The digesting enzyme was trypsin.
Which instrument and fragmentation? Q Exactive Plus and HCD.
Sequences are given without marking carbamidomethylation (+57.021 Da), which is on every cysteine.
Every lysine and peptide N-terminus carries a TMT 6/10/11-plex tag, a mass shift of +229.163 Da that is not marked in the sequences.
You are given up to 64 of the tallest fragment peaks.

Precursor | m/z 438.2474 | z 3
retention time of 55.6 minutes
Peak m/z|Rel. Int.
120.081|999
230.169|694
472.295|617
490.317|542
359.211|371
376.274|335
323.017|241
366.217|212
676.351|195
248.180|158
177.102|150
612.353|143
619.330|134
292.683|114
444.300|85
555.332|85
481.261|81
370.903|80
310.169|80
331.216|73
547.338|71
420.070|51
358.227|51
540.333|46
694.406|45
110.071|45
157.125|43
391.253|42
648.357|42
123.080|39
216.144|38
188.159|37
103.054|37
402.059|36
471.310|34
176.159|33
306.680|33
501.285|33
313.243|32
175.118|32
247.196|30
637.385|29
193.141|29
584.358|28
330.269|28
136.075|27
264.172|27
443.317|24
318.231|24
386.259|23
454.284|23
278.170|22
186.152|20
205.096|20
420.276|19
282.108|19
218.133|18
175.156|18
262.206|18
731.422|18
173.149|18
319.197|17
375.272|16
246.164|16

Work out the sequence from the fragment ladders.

The precursor sits at m/z 438.2474 with charge 3+, so the neutral mass is 1311.720 Da.

For the y series, read from the C-terminus and start from water plus a proton (19.018):
y1 376.274: +357.256 = K(+229.16)
y2 490.317: +114.043 = N
y3 637.385: +147.068 = F
y4 694.406: +57.021 = G
From the end of the y ladder to the whole peptide (MH+): 618.32 = an open gap

b ions in order from the N-terminus, measured from a proton (1.007):
b1 359.211: +358.204 = E with the terminal +229.16
b2 472.295: +113.084 = L/I
b3 619.330: +147.035 = M(+15.99)
b4 676.351: +57.021 = G
Last b ion to MH+ minus water: 618.37 = an open gap

Answer: the peptide is ELM[Oxidation]GFNK, with calculated mass 1311.726 Da. Telling L from I takes more than these masses.

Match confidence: near certain, 99%
Annotated peaks: 376.274 = y1, 490.317 = y2, 637.385 = y3, 319.197 = y3++, 694.406 = y4, 359.211 = b1, 472.295 = b2, 619.330 = b3, 676.351 = b4, 454.284 = b2-H2O, 555.332 = b3-CH4SO, 612.353 = b4-CH4SO, 331.216 = a1, 444.300 = a2, 648.357 = a4, 177.102 = internal GF-CO, 205.096 = internal GF, 120.081 = immonium F, 230.169 = whole tag